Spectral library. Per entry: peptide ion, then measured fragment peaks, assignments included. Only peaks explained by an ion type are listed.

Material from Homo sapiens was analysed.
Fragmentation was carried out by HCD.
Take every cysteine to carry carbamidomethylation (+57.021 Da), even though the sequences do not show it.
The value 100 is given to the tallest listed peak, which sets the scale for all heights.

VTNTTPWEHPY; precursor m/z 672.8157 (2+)
110.071 <5> = imm H
136.076 <3> = imm Y
173.128 <23> = a2+
183.112 <6> = b2-H2O+
188.103 <5> = internal TN-CO
198.087 <7> = internal TN-H2O
201.123 <19> = b2+
216.098 <21> = internal TN
235.119 <5> = internal HP
267.108 <9> = internal EH
279.133 <25> = y2+
284.136 <4> = internal PW
297.155 <8> = b3-H2O+
299.134 <16> = internal TNT-H2O
315.165 <4> = b3+
317.145 <5> = internal TNT
398.182 <8> = y3-H2O+
413.180 <9> = internal PWE
414.687 <6> = y6++
416.189 <16> = y3+
499.252 <12> = b5-H2O+
545.233 <7> = y4+
550.241 <35> = internal PWEH
563.750 <3> = y9-H2O++
564.250 <4> = y9-H2O++ M+1
614.277 <3> = y10-H2O++
614.770 <4> = y10-NH3++
663.812 <6> = precursor-H2O++
731.309 <5> = y5+
828.365 <100> = y6+
929.415 <23> = y7+
1030.463 <15> = y8+
1126.500 <4> = y9-H2O+
1127.485 <7> = y9-NH3+
1144.507 <20> = y9+
1245.554 <4> = y10+
Reliability: 0.99

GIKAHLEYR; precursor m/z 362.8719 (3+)
110.071 <17> = imm H
136.076 <3> = imm Y
143.118 <87> = a2+
158.092 <4> = y1-NH3+
171.112 <13> = b2+
175.119 <10> = y1+
181.108 <2> = internal AH-CO
200.138 <4> = internal KA
209.103 <20> = internal AH
215.139 <3> = internal LE-CO
223.154 <4> = internal HL-CO
243.133 <2> = internal LE
251.149 <10> = internal HL
281.197 <2> = b3-H2O+
290.659 <3> = y4++
321.153 <2> = y2-NH3+
322.185 <3> = internal AHL
337.196 <7> = internal KAH
338.181 <58> = y2+
350.184 <2> = y5-H2O++
359.187 <76> = y5++
385.700 <3> = y6-H2O++
394.705 <32> = y6++
449.213 <3> = y3-H2O+
450.237 <13> = y7-NH3++
458.752 <100> = y7++
467.224 <49> = y3+
479.310 <7> = a5+
507.302 <12> = b5+
580.307 <74> = y4+
717.366 <42> = y5+
788.402 <58> = y6+
Reliability: 0.99

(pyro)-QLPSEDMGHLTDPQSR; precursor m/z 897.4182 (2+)
110.072 <1> = imm H
175.120 <2> = y1+
262.153 <2> = y2+
429.165 <17> = internal PSED
470.237 <2> = y4-NH3+
477.249 <6> = y8++
487.266 <100> = y4+
571.279 <10> = y10++
602.294 <8> = y5+
628.795 <2> = y11++
653.281 <4> = b6+
703.343 <21> = y6+
776.350 <3> = y14-H2O++
785.354 <14> = y14++
816.425 <18> = y7+
888.408 <9> = precursor-H2O++
888.897 <4> = precursor-NH3++
950.415 <6> = a9+
953.488 <10> = y8+
978.402 <11> = b9+
1010.497 <11> = y9+
1063.499 <2> = a10+
1091.501 <3> = b10+
1141.554 <3> = y10+
1256.573 <2> = y11+
1307.575 <23> = b12+
Reliability: 0.99